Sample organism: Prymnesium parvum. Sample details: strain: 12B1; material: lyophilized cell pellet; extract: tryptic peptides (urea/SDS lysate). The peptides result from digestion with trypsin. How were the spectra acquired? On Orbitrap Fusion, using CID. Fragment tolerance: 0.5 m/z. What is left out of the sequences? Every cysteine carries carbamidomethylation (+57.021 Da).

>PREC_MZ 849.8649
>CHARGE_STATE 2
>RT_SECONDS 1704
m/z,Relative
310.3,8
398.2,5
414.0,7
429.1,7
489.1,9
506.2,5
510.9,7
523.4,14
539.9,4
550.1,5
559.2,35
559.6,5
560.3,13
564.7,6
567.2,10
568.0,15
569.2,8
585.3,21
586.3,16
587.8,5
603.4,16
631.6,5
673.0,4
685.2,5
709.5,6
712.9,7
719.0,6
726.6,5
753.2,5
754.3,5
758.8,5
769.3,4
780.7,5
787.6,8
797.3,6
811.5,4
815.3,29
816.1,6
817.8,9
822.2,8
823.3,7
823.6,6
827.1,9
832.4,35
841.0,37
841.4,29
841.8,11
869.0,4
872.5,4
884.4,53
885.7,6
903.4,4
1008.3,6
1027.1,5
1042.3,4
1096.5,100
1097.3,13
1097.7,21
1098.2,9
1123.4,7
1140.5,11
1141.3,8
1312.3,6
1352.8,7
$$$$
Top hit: DGTNGGTPDPNNPDATR
Reliability: good
Chemical formula: C66H103N23O30
Precursor error: -5.2 ppm
Matched intensity: 47%
Cleavages seen: 3 of 16
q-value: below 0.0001
Neutral mass: 1697.715 Da
Ion assignments:
  559.2 y5
  585.3 b7-H2O
  603.4 b7
  769.3 y7-H2O
  797.3 b9-H2O
  815.3 b9
  816.1 b9 iso1
  841.0 parent-H2O++
  884.4 y8
  1008.3 b11-H2O
  1096.5 y10
  1097.3 y10 iso1
  1123.4 b12-NH3
  1140.5 b12
  1141.3 b12 iso1